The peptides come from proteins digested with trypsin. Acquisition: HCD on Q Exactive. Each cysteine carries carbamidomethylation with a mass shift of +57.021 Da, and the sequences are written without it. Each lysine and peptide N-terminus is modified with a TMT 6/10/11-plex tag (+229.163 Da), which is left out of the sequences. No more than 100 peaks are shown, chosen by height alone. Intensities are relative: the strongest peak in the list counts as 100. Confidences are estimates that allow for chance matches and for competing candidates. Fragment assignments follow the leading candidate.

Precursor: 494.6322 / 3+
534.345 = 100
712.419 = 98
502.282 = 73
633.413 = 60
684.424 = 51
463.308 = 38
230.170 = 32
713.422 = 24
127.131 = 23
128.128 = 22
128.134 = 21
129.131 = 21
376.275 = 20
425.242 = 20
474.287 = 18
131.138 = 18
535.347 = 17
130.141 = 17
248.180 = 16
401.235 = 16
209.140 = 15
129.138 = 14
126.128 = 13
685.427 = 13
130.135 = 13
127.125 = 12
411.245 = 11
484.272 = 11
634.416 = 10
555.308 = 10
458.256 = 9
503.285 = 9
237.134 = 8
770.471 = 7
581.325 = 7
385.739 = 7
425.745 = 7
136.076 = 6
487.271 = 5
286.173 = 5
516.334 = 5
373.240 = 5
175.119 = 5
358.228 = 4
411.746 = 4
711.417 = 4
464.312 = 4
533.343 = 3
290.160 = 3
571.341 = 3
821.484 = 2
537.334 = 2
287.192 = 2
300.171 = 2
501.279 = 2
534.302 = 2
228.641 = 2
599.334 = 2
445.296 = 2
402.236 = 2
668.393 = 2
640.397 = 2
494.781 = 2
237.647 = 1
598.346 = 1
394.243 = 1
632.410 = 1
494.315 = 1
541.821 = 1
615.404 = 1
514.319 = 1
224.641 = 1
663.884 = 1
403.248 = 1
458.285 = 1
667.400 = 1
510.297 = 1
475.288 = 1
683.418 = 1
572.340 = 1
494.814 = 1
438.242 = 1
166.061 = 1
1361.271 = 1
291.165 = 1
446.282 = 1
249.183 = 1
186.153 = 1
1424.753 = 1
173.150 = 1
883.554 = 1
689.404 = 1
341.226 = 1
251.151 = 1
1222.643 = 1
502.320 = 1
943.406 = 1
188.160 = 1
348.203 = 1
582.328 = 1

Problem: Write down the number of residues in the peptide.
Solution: It contains 10 residues.

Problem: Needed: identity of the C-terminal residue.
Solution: Lysine, written K.

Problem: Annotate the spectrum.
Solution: 376.275 -> y1 +K, 463.308 -> y2 +S, 534.345 -> y3 +A, 633.413 -> y4 +V, 770.471 -> y5 +H, 385.739 -> y5++, 883.554 -> y6 +L, 287.192 -> b1 +G, 401.235 -> b2 +N, 502.282 -> b3 +T, 599.334 -> b4 +P, 712.419 -> b5 +L, 425.242 -> b6++ +H, 510.297 -> b8++ +VA, 445.296 -> y2-H2O, 446.282 -> y2-NH3, 516.334 -> y3-H2O, 615.404 -> y4-H2O, 484.272 -> b3-H2O, 581.325 -> b4-H2O, 373.240 -> a2, 474.287 -> a3, 571.341 -> a4, 684.424 -> a5, 209.140 -> int(HV-CO), 237.134 -> int(HV), 251.151 -> int(LH), 348.203 -> int(PLH), 230.170 -> whole tag, 126.128 -> tag reporter, 127.125 -> tag reporter, 127.131 -> tag reporter, 128.128 -> tag reporter, 128.134 -> tag reporter, 129.131 -> tag reporter, 129.138 -> tag reporter, 130.135 -> tag reporter, 130.141 -> tag reporter, 131.138 -> tag reporter, 402.236 -> b2 isotope, 425.745 -> b6++ isotope, 464.312 -> y2 isotope, 475.288 -> a3 isotope, 503.285 -> b3 isotope, 535.347 -> y3 isotope, 572.340 -> a4 isotope, 582.328 -> b4-H2O isotope, 634.416 -> y4 isotope, 685.427 -> a5 isotope, 713.422 -> b5 isotope

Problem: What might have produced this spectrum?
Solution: GNTPLHVASK
Certainty: secure